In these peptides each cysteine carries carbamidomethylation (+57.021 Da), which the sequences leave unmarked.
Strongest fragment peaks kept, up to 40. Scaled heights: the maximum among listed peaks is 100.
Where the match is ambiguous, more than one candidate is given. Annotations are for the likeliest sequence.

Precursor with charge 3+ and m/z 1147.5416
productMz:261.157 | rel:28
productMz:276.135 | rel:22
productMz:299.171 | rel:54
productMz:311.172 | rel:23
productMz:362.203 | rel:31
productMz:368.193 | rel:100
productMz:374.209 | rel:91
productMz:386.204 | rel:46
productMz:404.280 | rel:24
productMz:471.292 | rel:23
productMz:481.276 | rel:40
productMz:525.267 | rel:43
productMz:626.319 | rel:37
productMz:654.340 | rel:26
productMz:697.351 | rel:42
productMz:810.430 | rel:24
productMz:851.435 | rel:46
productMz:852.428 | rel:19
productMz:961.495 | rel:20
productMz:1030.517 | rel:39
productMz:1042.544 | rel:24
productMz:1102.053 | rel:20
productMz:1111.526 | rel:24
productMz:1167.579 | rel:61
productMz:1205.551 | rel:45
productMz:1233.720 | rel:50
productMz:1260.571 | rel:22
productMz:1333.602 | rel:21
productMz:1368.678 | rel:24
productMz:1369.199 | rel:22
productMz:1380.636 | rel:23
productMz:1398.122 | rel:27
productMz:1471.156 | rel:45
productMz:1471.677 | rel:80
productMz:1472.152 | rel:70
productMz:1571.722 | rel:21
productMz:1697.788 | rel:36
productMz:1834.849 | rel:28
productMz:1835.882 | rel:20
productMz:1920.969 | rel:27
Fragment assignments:
y2 +NK: 261.16
y3 +T: 362.20
y4 +Y: 525.27
y5 +T: 626.32
y6 +A: 697.35
y7 +L: 810.43
y9 +GY: 1030.52
y10 +H: 1167.58
y14: 1697.79
y15 +H: 1834.85
y23++: 1333.60
y25++ +FQ: 1471.16
b3 +GLQ: 299.17
b4 +S: 386.20
b21++: 1205.55
y22-NH3++: 1260.57
b4-H2O: 368.19
b5-H2O: 481.28
FQ internal: 276.14
Likeliest peptide: GLQSIFQEQGMAESVHTWQDHGYLATYTNK at M+1
Match probability: 80%
Alternative assignments: GLQSIFQ[Deamidated]EQGMAESVHTWQDHGYLATYTNK (confidence 5%)
Protein: Spermine synthase (SMS, P52788) | Position in protein: 25-54 | Taxon: Homo sapiens

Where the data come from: The sample was sourced from Homo sapiens. Sample details: material: colon mucosa biopsy; clinical group: rheumatoid arthritis, gastrointestinal healthy; method: label-free LC-MS/MS, Q Exactive Plus, positive DDA. The proteins had been digested by trypsin. Fragmentation: HCD.